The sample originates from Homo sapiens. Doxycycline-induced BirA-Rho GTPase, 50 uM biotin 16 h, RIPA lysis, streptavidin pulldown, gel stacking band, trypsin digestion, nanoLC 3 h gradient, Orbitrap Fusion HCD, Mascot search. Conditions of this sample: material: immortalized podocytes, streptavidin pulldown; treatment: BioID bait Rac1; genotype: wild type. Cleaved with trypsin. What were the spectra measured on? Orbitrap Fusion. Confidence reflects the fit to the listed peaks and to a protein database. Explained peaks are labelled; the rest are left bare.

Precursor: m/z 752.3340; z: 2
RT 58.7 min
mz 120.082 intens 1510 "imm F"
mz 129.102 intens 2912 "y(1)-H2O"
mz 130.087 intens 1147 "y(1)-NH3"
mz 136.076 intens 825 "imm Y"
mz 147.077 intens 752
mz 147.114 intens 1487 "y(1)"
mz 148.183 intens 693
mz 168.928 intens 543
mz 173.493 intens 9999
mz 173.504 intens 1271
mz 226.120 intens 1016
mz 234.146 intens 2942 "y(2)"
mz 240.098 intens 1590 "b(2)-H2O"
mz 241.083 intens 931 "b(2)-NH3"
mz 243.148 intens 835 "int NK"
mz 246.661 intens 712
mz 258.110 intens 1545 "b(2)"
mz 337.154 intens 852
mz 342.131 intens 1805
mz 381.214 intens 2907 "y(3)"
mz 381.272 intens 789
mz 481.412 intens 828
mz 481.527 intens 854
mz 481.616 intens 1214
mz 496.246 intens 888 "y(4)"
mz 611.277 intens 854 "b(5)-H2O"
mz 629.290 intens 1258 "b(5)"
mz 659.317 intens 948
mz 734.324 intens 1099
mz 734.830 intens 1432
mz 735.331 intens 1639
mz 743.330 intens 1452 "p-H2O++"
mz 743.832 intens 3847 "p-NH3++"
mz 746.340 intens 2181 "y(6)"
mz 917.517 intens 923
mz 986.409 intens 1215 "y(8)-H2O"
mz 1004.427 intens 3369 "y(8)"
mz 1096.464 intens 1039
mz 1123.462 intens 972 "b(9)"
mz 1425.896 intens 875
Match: (+27.99)-TQNKEESYDFSK (fairly high)
Chemical formula: C64H94N16O26
Calculated mass: 1502.6525 Da
Precursor error: +0.6 ppm
Bond coverage: 8 of 11
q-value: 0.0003
Protein match: Tight junction protein 2 (TJP2, Q9UDY2)
Protein positions: 1000-1011
Protein's organism: Homo sapiens
Neutral mass: 1502.653 Da